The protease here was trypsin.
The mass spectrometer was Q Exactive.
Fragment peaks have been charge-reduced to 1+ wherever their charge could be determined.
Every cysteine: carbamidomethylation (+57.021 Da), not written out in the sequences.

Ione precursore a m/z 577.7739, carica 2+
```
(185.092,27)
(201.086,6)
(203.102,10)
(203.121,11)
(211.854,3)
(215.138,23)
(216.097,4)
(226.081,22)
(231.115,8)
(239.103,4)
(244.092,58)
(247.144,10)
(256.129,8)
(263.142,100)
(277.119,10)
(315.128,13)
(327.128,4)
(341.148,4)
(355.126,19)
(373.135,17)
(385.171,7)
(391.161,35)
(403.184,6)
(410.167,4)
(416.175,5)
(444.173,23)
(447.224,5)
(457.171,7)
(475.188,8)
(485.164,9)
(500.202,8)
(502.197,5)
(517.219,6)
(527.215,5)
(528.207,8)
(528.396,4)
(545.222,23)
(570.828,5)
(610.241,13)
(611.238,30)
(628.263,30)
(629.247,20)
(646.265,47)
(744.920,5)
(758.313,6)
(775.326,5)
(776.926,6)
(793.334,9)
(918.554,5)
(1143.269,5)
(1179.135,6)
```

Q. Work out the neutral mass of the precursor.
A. Evaluating 2 × (m/z − 1.00728) gives 1153.533 Da.

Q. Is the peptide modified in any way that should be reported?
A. The answer is no.

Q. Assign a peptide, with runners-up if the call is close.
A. TTAENEFVML (confidence 99%)

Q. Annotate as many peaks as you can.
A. 263.142 (y2) | 203.102 (b2) | 403.184 (b4) | 517.219 (b5) | 646.265 (b6) | 793.334 (b7) | 185.092 (b2-H2O) | 256.129 (b3-H2O) | 385.171 (b4-H2O) | 500.202 (b5-NH3) | 775.326 (b7-H2O) | 315.128 (int. AEN) | 355.126 (int. ENE-H2O) | 373.135 (int. ENE) | 391.161 (int. NEF) | 416.175 (int. TAEN) | 444.173 (int. AENE)

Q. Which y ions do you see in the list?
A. y2.